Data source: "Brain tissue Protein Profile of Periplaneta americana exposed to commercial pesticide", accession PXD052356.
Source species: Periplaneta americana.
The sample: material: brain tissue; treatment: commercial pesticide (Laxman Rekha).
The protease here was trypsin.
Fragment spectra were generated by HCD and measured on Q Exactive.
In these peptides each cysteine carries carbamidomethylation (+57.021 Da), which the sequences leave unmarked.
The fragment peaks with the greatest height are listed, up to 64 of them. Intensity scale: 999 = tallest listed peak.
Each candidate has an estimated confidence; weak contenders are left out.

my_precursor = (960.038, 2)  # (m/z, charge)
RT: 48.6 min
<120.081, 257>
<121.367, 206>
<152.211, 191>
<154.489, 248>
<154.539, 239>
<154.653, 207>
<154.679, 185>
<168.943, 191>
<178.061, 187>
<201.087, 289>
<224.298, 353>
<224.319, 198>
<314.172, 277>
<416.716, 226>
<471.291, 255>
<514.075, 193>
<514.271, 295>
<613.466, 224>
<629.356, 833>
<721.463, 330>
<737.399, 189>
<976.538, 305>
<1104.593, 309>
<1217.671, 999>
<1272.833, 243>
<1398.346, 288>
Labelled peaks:
* 471.291 = y5+
* 629.356 = y7+
* 976.538 = y10+
* 1104.593 = y11+
* 1217.671 = y12+
* 201.087 = b2+
* 314.172 = b3+
* 514.271 = b5-H2O+
* 120.081 = Imm-F
Possible peptides:
  EALAFAVLQYALGTGPAVK [probable]
PTMs: none
Theoretical neutral mass: 1918.0564 Da
Intensity explained: 49%
Backbone bonds with an ion: 7 of 18
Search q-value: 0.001
Residues the ladder does not order: E1-A2, A4-V7, Y10-L12, G13-T14, G15-K19